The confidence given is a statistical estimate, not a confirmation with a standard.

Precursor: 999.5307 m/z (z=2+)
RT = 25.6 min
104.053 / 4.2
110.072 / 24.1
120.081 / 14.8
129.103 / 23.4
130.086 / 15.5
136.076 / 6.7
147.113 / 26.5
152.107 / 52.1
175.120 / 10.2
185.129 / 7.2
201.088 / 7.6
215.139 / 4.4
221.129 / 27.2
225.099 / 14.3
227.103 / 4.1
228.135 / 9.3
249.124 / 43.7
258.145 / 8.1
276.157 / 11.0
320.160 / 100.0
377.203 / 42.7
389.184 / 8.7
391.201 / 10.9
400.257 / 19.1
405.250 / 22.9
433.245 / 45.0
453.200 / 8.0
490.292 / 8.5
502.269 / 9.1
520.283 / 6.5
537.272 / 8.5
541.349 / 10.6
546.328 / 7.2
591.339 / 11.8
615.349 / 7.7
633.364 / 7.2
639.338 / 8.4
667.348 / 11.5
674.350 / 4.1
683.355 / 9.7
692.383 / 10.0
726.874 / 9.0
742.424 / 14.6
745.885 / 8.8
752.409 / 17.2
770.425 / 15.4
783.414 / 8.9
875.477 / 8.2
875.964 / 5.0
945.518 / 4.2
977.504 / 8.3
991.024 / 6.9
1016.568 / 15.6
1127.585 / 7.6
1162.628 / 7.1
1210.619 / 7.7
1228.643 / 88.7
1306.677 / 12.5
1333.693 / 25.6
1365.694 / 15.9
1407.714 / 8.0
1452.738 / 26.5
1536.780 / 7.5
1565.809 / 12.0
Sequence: TFAIISHPDAGK(+68.03)TTITEK, probability 99%
Formula: C90H144N22O29
Error: -0.1 ppm
Explained intensity: 75%
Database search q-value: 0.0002
Source protein: Peptide chain release factor 3 (prfC, P0A7I6)
Residues: 15-32
Order not fixed by the main ion series: T1-F2, P8-D9, G11-K12
Peak annotations:
m/z 320.160: b3
m/z 1228.643: y11
m/z 433.245: b4
m/z 249.124: b2
m/z 377.203: y3
m/z 221.129: a2
m/z 147.113: y1
m/z 1452.738: y13
m/z 110.072: immonium H
m/z 129.103: y1-H2O
m/z 405.250: a4
m/z 752.409: b7-H2O
m/z 1365.694: y12
m/z 1016.568: y9
m/z 130.086: y1-NH3
m/z 770.425: b7
m/z 120.081: immonium F
m/z 742.424: a7
m/z 225.099: SH internal
m/z 1306.677: b12
m/z 1565.809: y14
m/z 591.339: y5
m/z 276.157: y2
m/z 692.383: y6
m/z 683.355: y12++
m/z 726.874: y13++
m/z 783.414: y14++
m/z 745.885: b14-H2O++
m/z 490.292: y4
m/z 875.477: y16++
m/z 258.145: y2-H2O
m/z 1407.714: b13
m/z 1210.619: y11-H2O
m/z 615.349: b6-H2O
m/z 633.364: b6
m/z 185.129: AI internal
m/z 546.328: b5
m/z 991.024: precursor-NH3++
m/z 215.139: TI internal
m/z 945.518: y8
m/z 674.350: y12-H2O++

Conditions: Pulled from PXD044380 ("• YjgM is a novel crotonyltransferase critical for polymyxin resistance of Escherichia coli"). Source organism: Escherichia coli. Recorded for this sample: material: whole-cell protein; genotype: wild type; extract: crotonyl-lysine peptide enrichment. Protein digestion was performed with trypsin. The instrument was Q Exactive, and the fragmentation method was HCD.